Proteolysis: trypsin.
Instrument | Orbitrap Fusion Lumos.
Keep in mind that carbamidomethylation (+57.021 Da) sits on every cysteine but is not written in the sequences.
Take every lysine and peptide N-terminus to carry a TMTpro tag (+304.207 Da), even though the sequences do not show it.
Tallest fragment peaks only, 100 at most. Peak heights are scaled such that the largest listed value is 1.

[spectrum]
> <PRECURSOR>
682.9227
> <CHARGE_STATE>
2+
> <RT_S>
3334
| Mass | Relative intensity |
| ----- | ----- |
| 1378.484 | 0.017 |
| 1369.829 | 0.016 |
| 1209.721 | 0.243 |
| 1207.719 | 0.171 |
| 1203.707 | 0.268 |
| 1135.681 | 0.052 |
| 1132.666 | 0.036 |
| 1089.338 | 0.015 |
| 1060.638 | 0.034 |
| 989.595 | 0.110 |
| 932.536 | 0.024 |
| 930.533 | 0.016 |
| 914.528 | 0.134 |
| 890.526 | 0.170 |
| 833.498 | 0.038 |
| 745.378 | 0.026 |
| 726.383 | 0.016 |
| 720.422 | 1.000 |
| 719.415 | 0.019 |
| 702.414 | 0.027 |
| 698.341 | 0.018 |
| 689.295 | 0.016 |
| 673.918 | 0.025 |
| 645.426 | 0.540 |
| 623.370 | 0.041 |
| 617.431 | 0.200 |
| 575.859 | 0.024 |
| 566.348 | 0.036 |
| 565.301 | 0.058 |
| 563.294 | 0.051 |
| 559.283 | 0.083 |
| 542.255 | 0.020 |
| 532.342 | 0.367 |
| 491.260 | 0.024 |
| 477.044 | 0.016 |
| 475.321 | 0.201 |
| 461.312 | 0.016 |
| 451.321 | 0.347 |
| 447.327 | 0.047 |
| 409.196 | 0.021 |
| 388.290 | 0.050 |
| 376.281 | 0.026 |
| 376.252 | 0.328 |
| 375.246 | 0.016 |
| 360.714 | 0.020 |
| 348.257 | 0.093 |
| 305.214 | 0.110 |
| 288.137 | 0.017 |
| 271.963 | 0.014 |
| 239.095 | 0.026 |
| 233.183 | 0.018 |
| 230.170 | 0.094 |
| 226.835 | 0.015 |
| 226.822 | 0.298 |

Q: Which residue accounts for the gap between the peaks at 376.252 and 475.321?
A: Gap 99.069: valine (V), residue mass 99.068.

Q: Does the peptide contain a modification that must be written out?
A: The answer is no.

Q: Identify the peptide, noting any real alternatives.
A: AVGLPGDK
Assignment confidence: 0.99

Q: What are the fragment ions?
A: 305.214 tag ion | 348.257 a1 | 360.714 y4++ | 376.252 b1 | 447.327 a2 | 451.321 y1 | 475.321 b2 | 532.342 b3 | 566.348 y2 | 617.431 a4 | 623.370 y3 | 645.426 b4 | 673.918 parent-H2O++ | 702.414 y4-H2O | 720.422 y4 | 890.526 y6 | 914.528 b7 | 989.595 y7